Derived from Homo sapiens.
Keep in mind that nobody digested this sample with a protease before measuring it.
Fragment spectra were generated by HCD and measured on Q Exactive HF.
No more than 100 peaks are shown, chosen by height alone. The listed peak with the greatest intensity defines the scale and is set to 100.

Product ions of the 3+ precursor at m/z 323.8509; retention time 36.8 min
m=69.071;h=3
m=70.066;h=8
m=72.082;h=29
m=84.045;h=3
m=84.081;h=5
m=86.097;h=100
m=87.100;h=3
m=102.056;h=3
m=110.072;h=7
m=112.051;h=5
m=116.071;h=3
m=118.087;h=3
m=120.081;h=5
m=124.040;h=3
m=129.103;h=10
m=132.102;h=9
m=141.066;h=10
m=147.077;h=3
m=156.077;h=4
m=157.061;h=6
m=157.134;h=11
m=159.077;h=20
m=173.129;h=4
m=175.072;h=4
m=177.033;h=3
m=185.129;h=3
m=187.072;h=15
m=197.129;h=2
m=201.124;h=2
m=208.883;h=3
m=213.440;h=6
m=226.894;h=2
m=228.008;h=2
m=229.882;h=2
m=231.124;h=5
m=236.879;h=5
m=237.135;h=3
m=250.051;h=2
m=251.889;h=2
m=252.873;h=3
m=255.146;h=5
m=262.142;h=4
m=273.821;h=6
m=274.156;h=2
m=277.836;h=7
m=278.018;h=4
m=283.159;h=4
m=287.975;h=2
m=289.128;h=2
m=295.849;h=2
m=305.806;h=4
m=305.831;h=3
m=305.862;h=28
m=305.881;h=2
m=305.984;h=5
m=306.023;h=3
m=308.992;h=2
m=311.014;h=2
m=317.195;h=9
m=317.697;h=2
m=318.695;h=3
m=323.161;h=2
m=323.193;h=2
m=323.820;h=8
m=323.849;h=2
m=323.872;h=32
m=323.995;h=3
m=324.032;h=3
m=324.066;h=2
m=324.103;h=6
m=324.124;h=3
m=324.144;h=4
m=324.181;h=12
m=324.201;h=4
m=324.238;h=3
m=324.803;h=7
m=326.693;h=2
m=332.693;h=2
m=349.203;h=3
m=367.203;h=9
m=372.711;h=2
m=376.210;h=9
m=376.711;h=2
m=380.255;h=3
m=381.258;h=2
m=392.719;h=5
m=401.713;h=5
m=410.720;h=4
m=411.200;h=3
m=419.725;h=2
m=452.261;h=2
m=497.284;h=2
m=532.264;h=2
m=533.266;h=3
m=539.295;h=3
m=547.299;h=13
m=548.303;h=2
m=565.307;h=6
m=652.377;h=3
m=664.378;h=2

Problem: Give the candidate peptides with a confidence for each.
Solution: GEIKHVSSL, probability 0.99

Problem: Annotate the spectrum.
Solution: imm(V) = 72.082, imm(E-H2O) = 84.045, imm(K-NH3) = 84.081, imm(L/I) = 86.097, imm(L/I) 13C = 87.100, imm(E) = 102.056, imm(H) = 110.072, y1 = 132.102, internal-SS-CO = 147.077, internal-SS-H2O = 157.061, a2 = 159.077, internal-SS = 175.072, b2 = 187.072, y2-H2O = 201.124, internal-HV = 237.135, b5++ = 283.159, precursor+++ = 323.849, y6-H2O++ = 326.693, b6++ = 332.693, b7-H2O++ = 367.203, b7++ = 376.210, b7++ 13C = 376.711, b8-H2O++ = 410.720, internal-HVSS = 411.200, b8++ = 419.725, internal-KHVS = 452.261, b5-H2O = 547.299, b5-H2O 13C = 548.303, b5 = 565.307, y6-H2O = 652.377, b6 = 664.378

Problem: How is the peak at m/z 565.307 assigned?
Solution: m/z 565.307 is b5: the first 5 residues (GEIKH), charge 1+.

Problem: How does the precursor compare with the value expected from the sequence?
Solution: The mass error is +1.8 ppm, as the calculated m/z is 323.8503.